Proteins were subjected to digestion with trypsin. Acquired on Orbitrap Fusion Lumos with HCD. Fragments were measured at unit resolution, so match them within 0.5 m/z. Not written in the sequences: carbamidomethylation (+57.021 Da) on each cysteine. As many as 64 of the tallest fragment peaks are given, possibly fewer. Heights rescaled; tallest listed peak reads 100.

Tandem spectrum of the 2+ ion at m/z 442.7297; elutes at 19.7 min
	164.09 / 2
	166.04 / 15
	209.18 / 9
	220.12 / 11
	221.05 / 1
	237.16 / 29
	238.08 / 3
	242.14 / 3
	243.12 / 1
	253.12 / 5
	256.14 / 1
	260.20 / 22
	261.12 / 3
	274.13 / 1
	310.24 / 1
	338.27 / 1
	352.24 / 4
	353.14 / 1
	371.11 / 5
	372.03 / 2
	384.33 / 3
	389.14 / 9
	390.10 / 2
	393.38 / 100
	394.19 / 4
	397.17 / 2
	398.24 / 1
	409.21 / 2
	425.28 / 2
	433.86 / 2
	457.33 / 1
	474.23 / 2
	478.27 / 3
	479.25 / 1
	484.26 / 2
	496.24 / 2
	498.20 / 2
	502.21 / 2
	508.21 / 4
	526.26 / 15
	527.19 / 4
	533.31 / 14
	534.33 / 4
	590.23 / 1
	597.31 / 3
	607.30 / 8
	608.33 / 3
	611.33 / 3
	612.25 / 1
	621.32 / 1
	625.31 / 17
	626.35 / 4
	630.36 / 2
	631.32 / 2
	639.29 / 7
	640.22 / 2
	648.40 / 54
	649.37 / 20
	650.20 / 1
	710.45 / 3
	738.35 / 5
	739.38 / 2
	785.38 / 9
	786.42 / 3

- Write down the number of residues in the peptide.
  The peptide is 8 residues long.

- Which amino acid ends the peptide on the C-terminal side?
  Lysine, i.e. K.

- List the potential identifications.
  VHDGSEIK
Certainty: 0.90
Other candidates: none found

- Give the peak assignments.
  209.18  a2
220.12  b2-NH3
237.16  b2
242.14  y2-H2O
260.20  y2
352.24  b3
389.14  y3
390.10  y3 13C
393.38  y7^2
478.27  b5-H2O
479.25  b5-H2O 13C
533.31  y5
534.33  y5 13C
597.31  a6
607.30  b6-H2O
608.33  b6-H2O 13C
625.31  b6
626.35  b6 13C
648.40  y6
649.37  y6 13C
710.45  a7
738.35  b7
739.38  b7 13C
785.38  y7
786.42  y7 13C

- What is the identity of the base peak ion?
  The signal at m/z 393.38 is annotated y7^2: the last 7 residues (HDGSEIK), charge 2+.

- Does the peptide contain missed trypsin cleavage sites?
  It has none.

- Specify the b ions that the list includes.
  b2, b3, b6 and b7.